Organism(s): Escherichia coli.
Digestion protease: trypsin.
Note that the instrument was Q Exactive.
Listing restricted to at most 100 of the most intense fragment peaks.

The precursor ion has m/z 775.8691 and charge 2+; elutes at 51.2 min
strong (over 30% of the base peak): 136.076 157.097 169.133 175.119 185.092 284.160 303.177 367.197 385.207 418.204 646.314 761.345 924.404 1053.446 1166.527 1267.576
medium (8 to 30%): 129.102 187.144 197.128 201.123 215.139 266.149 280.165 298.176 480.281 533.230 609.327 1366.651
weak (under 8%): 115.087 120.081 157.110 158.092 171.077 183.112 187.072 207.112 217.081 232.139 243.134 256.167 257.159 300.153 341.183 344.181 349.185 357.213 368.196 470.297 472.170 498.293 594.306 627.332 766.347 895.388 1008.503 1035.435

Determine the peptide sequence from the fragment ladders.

The precursor appears at m/z 775.8691 with charge 2+; its neutral mass is 1549.724 Da.

The y series goes from the C-terminus, and its starting value is water plus a proton (19.018):
y1 175.119: +156.101 = R
y2 232.139: +57.020 = G
y3 303.177: +71.038 = A
y4 418.204: +115.027 = D
y5 533.230: +115.026 = D
y6 646.314: +113.084 = L/I
y7 761.345: +115.031 = D
y8 924.404: +163.059 = Y
y9 1053.446: +129.042 = E
y10 1166.527: +113.081 = L/I
y11 1267.576: +101.049 = T
y12 1366.651: +99.075 = V
Difference between MH+ and the last y ion: 184.08 = a gap (could be P + S, in either order)

Here is the b series, read from the N-terminus and starting from a proton (1.007):
b2 185.092: +184.085 = a gap (could be P + S, in either order)
b3 284.160: +99.068 = V
b4 385.207: +101.047 = T
b5 498.293: +113.086 = L/I
b6 627.332: +129.039 = E

These singly charged ions give only part of the sequence: [184.085 Da]VTLEYDLDDAGR. Each L may be isoleucine.

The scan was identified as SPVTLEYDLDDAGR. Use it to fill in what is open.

- SP: calculated 184.085, observed 184.085
Total: 1549.726 Da calculated, 1549.724 Da from the precursor.

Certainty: 99%
Peak assignments:
y1: 175.119
y2: 232.139
y3: 303.177
y4: 418.204
y5: 533.230
y6: 646.314
y7: 761.345
y8: 924.404
y9: 1053.446
y10: 1166.527
y11: 1267.576
y12: 1366.651
b2: 185.092
b3: 284.160
b4: 385.207
b5: 498.293
b6: 627.332
y1-H2O: 157.110
y1-NH3: 158.092
y9-H2O: 1035.435
b3-H2O: 266.149
b4-H2O: 367.197
b5-H2O: 480.281
b6-H2O: 609.327
a2: 157.097
a3: 256.167
a4: 357.213
a5: 470.297
internal-PV-CO: 169.133
internal-VT-H2O: 183.112
internal-DA: 187.072
internal-TL-CO: 187.144
internal-PV: 197.128
internal-VT: 201.123
internal-TL: 215.139
internal-LE: 243.134
internal-PVT-H2O: 280.165
internal-PVT: 298.176
internal-TLE: 344.181
imm(Y): 136.076